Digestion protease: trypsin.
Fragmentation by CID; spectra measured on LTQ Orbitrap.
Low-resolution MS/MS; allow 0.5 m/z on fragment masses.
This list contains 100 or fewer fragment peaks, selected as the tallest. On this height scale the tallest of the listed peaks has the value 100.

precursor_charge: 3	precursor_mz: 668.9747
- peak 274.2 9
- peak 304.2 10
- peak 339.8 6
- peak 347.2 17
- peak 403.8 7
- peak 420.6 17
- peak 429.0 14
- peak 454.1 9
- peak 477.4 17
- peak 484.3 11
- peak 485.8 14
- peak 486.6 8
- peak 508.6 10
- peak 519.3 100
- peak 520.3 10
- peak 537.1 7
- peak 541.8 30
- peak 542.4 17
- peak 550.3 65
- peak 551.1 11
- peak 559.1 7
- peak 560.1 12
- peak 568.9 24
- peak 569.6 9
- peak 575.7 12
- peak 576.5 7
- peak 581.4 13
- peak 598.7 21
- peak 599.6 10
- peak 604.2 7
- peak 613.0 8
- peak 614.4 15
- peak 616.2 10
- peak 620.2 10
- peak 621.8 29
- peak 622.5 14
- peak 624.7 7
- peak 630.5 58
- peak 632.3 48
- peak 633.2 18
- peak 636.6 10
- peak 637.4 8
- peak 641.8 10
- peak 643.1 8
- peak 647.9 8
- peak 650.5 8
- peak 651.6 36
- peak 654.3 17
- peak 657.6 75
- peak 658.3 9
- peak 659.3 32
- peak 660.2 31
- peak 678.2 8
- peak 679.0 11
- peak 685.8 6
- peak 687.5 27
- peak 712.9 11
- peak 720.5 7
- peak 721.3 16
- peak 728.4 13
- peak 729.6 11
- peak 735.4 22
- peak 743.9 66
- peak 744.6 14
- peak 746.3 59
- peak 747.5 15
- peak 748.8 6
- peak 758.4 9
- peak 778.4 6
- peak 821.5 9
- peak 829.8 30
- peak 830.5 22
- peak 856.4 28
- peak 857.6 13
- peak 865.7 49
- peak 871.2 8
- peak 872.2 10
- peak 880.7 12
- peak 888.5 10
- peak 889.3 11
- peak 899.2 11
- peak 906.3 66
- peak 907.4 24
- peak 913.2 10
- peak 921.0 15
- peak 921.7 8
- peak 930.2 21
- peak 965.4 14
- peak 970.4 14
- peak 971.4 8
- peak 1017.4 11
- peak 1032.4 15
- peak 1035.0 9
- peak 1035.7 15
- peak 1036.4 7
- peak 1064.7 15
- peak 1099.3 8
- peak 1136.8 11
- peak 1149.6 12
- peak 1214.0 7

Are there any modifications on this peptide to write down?
Yes, list carbamidomethylation on C10.

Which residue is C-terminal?
Lysine (K)

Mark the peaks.
519.3 is y5; 632.3 is y6; 746.3 is y7; 906.3 is y8; 1149.6 is y10; 865.7 is y15²⁺; 484.3 is b4; 856.4 is b7; 970.4 is b8; 485.8 is b8²⁺; 550.3 is b9²⁺; 630.5 is b10²⁺; 687.5 is b11²⁺; 743.9 is b12²⁺; 930.2 is b16²⁺; 678.2 is b11-H2O²⁺; 347.2 is y3 or b3; 728.4 is b6 or y7-H2O; 829.8 is y14²⁺ or b14²⁺; 520.3 is y5 13C; 633.2 is y6 13C; 857.6 is b7 13C; 907.4 is y8 13C; 971.4 is b8 13C

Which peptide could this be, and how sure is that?
FKAHDEQNEC(+57.02)NIGDTVK
Chance of being right: 0.99

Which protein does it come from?
Small ribosomal subunit protein uS17 (rpsQ, A0A1F2PMA3, Acetobacterium wieringae), residues 46 to 62.